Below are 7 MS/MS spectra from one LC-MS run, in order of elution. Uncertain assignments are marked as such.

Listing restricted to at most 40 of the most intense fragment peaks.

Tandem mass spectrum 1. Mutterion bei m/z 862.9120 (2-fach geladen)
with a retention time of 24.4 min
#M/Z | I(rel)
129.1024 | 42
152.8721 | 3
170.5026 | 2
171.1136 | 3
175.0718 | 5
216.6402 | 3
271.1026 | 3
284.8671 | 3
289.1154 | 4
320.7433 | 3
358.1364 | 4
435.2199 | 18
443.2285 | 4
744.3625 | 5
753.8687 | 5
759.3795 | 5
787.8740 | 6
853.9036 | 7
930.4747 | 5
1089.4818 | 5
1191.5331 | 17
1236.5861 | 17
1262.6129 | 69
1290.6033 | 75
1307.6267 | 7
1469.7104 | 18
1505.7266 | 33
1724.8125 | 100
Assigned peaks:
  435.22 y5
  1236.59 y15
  175.07 b2
  289.12 b4
  759.38 b9
  1191.53 b15
  1290.60 b16
  1505.73 b18
  271.10 b4-H2O
  358.14 b5-H2O
  744.36 b18-H2O++
  787.87 b19-H2O++
  1262.61 a16
  853.90 parent-H2O++
  1724.81 parent
  171.11 IG internal
Putative peptide: SSGGSIGGRGSSSGGVKSSGG (highly likely, 90%)
Matched intensity: 79%; From protein: Keratin, type II cytoskeletal 1 (KRT1, P04264); Measured neutral mass: 1723.809 Da

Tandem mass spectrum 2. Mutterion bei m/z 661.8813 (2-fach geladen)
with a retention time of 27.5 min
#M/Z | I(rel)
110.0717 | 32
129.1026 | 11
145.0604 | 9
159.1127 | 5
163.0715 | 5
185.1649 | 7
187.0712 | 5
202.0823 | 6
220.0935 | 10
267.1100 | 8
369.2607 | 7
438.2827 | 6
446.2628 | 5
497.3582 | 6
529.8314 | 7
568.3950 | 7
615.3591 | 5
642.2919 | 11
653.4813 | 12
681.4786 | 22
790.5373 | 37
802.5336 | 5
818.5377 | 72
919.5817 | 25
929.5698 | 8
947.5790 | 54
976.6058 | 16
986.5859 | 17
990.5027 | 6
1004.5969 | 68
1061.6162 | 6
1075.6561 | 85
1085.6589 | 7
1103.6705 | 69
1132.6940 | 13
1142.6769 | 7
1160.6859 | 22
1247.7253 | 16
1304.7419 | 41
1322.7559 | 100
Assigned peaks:
  163.07 y2
  220.09 y3
  642.29 y7
  369.26 b3
  497.36 b4
  568.40 b5
  681.48 b6
  818.54 b7
  947.58 b8
  1004.60 b9
  1103.67 b10
  1160.69 b11
  1247.73 b12
  145.06 y2-H2O
  202.08 y3-H2O
  929.57 b8-H2O
  986.59 b9-H2O
  1085.66 b10-H2O
  1142.68 b11-H2O
  615.36 b12-H2O++
  185.16 a2
  653.48 a6
  790.54 a7
  919.58 a8
  976.61 a9
  1132.69 a11
  1322.76 parent
  187.07 EG internal
  267.11 HE internal
  110.07 imm(H)
Putative peptide: LVRKALHEGVGSG (almost certain, 99%)
Matched intensity: 80%; From protein: Laminin subunit gamma-2 (LAMC2, Q13753); Measured neutral mass: 1321.748 Da

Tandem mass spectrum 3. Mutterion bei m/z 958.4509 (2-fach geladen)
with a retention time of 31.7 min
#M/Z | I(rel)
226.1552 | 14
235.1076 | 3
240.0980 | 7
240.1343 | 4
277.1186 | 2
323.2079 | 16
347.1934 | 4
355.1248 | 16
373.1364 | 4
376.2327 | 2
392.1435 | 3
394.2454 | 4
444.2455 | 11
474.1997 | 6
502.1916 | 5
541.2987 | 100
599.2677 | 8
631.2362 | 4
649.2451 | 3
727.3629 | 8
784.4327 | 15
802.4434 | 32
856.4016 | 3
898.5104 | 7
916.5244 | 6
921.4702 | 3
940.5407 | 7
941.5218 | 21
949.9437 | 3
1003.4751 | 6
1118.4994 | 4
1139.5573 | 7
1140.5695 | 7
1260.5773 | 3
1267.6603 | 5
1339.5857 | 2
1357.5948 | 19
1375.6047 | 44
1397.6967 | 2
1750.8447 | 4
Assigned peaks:
  347.19 y3
  444.25 y4
  541.30 y5
  1139.56 y10
  1267.66 y11
  373.14 b3
  649.25 b5
  1260.58 b10
  1375.60 b11
  240.10 b2-H2O
  355.12 b3-H2O
  502.19 b4-H2O
  631.24 b5-H2O
  1357.59 b11-H2O
  1750.84 b15-H2O
  949.94 parent-NH3++
  226.16 KP internal
  277.12 FE internal
  323.21 PPK internal
  392.14 DFE internal
  394.25 PPKA internal
  599.27 PKEED internal
  1140.57 y10 13C
Putative peptide: EQDFEKPKEEDPPKAE (highly likely, 90%)
Matched intensity: 69%; From protein: Enamelin (ENAM, Q9NRM1); Measured neutral mass: 1914.887 Da

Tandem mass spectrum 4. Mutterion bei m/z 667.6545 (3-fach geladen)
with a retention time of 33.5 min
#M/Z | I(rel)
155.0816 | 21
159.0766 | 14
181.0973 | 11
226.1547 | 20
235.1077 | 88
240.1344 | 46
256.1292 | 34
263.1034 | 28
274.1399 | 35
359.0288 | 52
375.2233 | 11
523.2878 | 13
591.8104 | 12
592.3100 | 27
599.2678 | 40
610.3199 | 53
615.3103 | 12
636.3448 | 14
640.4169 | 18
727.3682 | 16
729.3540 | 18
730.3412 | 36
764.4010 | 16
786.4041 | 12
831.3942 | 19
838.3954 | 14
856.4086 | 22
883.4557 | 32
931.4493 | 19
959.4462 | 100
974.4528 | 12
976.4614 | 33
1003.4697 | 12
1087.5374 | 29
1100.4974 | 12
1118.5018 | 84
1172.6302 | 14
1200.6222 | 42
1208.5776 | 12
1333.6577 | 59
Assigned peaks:
  274.14 y3
  786.40 y8
  883.46 y9
  263.10 b2
  1003.47 b8
  1118.50 b9
  159.08 y2-H2O
  256.13 y3-H2O
  1100.50 b9-H2O
  235.11 a2
  523.29 PPKAE internal
  599.27 PKEED internal
  610.32 PPKAES internal
Putative peptide: DFEKPKEEDPPKAESPGT (highly likely, 90%)
Matched intensity: 39%; From protein: Enamelin (ENAM, Q9NRM1); Measured neutral mass: 1999.942 Da

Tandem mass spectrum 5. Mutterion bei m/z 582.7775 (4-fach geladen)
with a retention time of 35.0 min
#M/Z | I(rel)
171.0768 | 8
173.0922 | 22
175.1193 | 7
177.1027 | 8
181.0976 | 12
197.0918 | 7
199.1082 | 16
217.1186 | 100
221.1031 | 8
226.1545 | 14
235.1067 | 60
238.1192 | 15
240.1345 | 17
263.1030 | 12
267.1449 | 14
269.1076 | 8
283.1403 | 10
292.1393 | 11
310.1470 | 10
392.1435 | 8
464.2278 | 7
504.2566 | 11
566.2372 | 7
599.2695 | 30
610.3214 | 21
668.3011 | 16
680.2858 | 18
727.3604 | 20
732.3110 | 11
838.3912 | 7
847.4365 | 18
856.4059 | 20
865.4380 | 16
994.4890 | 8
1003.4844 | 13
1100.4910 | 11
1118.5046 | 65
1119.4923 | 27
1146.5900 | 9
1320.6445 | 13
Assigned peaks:
  217.12 y2
  856.41 y16++
  263.10 b2
  392.14 b3
  1003.48 b8
  1118.50 b9
  199.11 y2-H2O
  1100.49 b9-H2O
  599.27 b10-H2O++
  235.11 a2
  226.15 KP internal
  610.32 PPKAES internal
Putative peptide: DFEKPKEEDPPKAESPGTEPT (highly likely, 90%)
Matched intensity: 52%; From protein: Enamelin (ENAM, Q9NRM1); Measured neutral mass: 2327.081 Da

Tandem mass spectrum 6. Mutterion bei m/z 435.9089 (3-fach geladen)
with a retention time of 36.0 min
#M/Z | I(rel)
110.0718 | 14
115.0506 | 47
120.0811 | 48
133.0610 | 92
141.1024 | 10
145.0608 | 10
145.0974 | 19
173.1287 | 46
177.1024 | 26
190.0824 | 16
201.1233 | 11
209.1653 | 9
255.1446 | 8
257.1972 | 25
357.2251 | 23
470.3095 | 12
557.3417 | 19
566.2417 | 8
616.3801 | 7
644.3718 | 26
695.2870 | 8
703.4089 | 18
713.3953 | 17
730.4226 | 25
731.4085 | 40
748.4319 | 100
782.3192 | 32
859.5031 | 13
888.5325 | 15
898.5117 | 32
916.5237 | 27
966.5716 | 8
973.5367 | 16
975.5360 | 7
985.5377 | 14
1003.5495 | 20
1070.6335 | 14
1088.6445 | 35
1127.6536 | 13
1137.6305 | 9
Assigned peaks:
  133.06 y2
  190.08 y3
  201.12 b2
  357.23 b3
  470.31 b4
  557.34 b5
  644.37 b6
  731.41 b7
  859.50 b8
  916.52 b9
  1003.55 b10
  115.05 y2-H2O
  713.40 b7-H2O
  898.51 b9-H2O
  985.54 b10-H2O
  173.13 a2
  616.38 a6
  703.41 a7
  888.53 a9
  145.06 GS internal
Putative peptide: SLRISSSKGSLGGG (almost certain, 99%)
Matched intensity: 54%; From protein: Keratin, type I cytoskeletal 10 (KRT10, P13645); Measured neutral mass: 1304.705 Da

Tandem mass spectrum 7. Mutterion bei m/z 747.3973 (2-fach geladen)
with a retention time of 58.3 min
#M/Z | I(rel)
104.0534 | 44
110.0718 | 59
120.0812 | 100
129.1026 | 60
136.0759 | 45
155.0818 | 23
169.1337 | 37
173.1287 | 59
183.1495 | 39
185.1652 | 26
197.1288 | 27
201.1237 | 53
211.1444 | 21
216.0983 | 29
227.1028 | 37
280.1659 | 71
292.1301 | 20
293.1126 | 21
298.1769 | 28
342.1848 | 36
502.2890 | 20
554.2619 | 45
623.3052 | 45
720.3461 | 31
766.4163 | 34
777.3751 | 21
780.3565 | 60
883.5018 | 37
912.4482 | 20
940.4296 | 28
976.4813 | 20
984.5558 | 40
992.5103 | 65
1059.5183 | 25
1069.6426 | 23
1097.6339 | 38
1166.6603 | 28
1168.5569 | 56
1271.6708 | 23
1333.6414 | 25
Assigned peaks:
  502.29 y5
  766.42 b6
  992.51 b8
  1271.67 b11-H2O
  185.17 a2
  280.17 PVT-H2O internal
  298.18 PVT internal
  554.26 KDYF internal
  120.08 imm(F)
  136.08 imm(Y)
Putative peptide: LVKDYFPEPVTVS (about even, 60%)
Measured neutral mass: 1492.780 Da

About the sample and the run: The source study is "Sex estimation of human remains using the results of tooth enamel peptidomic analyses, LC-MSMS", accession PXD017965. The sample was taken from Homo sapiens. Recorded for this sample: material: tooth enamel (archaeological remains). The peptides were analyzed without enzymatic digestion. The spectra were recorded on Q Exactive.